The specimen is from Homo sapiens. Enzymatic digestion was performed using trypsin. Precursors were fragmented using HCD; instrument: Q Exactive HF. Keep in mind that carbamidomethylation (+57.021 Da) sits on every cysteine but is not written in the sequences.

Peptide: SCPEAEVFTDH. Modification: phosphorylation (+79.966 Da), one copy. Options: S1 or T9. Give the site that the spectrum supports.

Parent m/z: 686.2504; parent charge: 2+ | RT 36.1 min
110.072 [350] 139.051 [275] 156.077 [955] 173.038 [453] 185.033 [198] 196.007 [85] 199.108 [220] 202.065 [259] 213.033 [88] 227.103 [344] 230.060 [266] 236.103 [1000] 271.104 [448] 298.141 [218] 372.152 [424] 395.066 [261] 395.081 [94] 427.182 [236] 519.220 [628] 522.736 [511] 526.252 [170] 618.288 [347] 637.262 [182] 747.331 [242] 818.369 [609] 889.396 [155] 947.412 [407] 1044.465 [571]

With the modification on S1 there is a fit to y4 at 519.220, y7 at 818.369 and y9 at 1044.465; with it on T9 there is not. Site = S1; peptide = S[Phospho]CPEAEVFTDH.

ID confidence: 0.99
Labelled peaks:
mz,ion
156.077,y1 +H
271.104,y2 +D
372.152,y3 +T
519.220,y4 +F
618.288,y5 +V
747.331,y6 +E
818.369,y7 +A
947.412,y8 +E
1044.465,y9 +P
522.736,y9++
230.060,b2-H3PO4
637.262,precursor-H3PO4++
199.108,int(PE-CO)
227.103,int(PE)
298.141,int(PEA)
427.182,int(PEAE)
526.252,int(PEAEV)
110.072,imm(H)